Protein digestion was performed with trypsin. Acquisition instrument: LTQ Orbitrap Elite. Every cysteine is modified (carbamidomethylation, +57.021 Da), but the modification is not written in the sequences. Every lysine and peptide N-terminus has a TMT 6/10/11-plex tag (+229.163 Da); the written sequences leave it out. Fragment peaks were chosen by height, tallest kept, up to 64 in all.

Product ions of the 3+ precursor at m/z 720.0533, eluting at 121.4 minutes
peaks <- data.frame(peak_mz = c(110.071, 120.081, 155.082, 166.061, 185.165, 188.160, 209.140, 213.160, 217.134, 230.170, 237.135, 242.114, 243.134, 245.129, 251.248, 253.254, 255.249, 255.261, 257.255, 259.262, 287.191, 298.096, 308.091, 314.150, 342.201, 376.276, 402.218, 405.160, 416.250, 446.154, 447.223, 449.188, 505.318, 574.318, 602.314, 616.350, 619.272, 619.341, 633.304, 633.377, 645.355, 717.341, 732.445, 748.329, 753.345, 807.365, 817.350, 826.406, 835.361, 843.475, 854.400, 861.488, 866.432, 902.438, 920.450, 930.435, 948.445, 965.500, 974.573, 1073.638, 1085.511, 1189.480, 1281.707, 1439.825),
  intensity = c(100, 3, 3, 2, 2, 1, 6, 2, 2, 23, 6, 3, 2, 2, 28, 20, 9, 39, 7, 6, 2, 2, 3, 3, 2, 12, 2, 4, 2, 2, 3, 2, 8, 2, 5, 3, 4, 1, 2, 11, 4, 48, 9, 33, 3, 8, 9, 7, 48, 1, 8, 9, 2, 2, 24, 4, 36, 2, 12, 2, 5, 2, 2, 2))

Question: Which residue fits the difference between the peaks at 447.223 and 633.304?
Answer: The residue matching the gap of 186.081 is tryptophan (W), residue mass 186.079.

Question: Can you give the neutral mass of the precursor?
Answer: 2157.138 Da, obtained as 3 × (m/z − 1.00728).

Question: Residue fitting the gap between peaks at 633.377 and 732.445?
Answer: The observed gap, 99.068, agrees with the residue mass of valine (V), 99.068.

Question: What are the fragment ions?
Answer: 376.28 y1, 505.32 y2, 633.38 y3, 732.45 y4, 861.49 y5, 974.57 y6, 1073.64 y7, 287.19 b1, 447.22 b2, 633.30 b3, 748.33 b4, 835.36 b5, 948.45 b6, 1085.51 b7, 616.35 y3-NH3, 843.48 y5-H2O, 817.35 b5-H2O, 930.44 b6-H2O, 807.37 a5, 920.45 a6, 185.17 int. VI-CO, 209.14 int. HV-CO, 213.16 int. VI, 237.14 int. HV, 243.13 int. IE, 342.20 int. VIE, 110.07 imm(H), 230.17 intact tag

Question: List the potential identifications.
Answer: GCWDSIHVIEVQEK
Assignment confidence: very high
Alternatives: none close
Probably mixed in: WGEDHIPGSPFCVHCE, charge 3, m/z 719.33; its peaks: 308.09 y2, 602.31 b3, 717.34 b4, 854.40 b5, 1189.48 y10